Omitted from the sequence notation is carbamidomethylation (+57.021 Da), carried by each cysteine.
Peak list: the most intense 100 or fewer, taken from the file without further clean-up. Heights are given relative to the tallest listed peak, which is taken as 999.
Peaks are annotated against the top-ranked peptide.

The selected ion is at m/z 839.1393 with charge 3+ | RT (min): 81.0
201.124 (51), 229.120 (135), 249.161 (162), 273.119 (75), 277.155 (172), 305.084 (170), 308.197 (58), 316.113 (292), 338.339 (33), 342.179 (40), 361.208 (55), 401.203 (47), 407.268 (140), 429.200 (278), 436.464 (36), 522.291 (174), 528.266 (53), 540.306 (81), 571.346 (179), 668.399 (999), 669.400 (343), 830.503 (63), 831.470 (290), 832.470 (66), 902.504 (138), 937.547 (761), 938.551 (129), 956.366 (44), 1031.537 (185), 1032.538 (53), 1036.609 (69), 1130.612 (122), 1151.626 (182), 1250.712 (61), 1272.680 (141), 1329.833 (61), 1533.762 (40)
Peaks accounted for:
m/z 361.208: y3 +VDK
m/z 571.346: y5 +PL
m/z 668.399: y6 +P
m/z 831.470: y7 +Y
m/z 902.504: y8 +A
m/z 1031.537: y9 +E
m/z 1130.612: y10 +V
m/z 277.155: b2 +YL
m/z 249.161: a2
m/z 201.124: int(VE-CO)
m/z 229.120: int(VE)
m/z 273.119: int(SQG)
m/z 308.197: int(PPL)
m/z 342.179: int(LNN)
m/z 407.268: int(PPLV)
m/z 522.291: int(PPLVD)
m/z 669.400: y6 13C
m/z 832.470: y7 13C
m/z 1032.538: y9 13C
Peptide call: YLLGLNNLVSQGIVEAYPPLVDK 90%
Elemental formula: C117H187N27O34
Precursor error: +9.0 ppm
Matched intensity: 58%
Protein: Methionine aminopeptidase 2 (SMACR_05580, A0A8S8ZGL3)
Position in protein: 388-410
Observed mass: 2514.396 Da

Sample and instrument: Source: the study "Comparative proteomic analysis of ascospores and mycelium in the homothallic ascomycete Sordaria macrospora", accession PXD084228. In terms of species, the sample is from Sordaria macrospora. The study compares the proteomes of wild-type Sordaria macrospora sexual spores (ascospores) and vegetative mycelium to understand spore stress resistance. Three biological replicates per stage were analysed by label-free quantitative LC-MS after gel fractionation of each sample. Sample conditions: genotype: wild type; medium: SWG medium. Proteins were cut into peptides with trypsin. The measurements used Q Exactive HF as the mass spectrometer and HCD for fragmentation.